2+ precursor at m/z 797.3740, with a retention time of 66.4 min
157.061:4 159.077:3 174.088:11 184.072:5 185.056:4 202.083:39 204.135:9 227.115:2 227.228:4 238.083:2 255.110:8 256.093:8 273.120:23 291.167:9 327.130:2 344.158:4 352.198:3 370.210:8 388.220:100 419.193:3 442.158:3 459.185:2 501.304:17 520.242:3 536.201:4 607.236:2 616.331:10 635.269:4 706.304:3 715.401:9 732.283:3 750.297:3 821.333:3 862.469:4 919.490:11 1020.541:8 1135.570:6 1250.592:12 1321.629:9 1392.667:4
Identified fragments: 204.135 [y2], 291.167 [y3], 388.220 [y4], 501.304 [y5], 616.331 [y6], 715.401 [y7], 862.469 [y8], 919.490 [y9], 1020.541 [y10], 1135.570 [y11], 1250.592 [y12], 1321.629 [y13], 1392.667 [y14], 202.083 [b2], 273.120 [b3], 344.158 [b4], 459.185 [b5], 732.283 [b8], 370.210 [y4-18], 184.072 [b2-18], 185.056 [b2-17], 255.110 [b3-18], 256.093 [b3-17], 327.130 [b4-17], 442.158 [b5-17], 174.088 [a2], 159.077 [int(SA)], 419.193 [int(GFVD)]
Top candidate: NSAAN(deam)DTGFVDIPSGK
Estimated probability: 99%
Other candidates: none in contention
Chemical formula: C67H104N18O27 | Calculated monoisotopic mass: 1592.7318 Da | Precursor mass error: +1.0 ppm | Bond coverage: 13 of 15 | Organism: Danio rerio

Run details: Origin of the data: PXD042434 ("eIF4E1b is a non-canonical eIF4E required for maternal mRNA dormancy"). The biological material was derived from Danio rerio. The proteins were cleaved with trypsin. For these spectra the fragmentation method was HCD.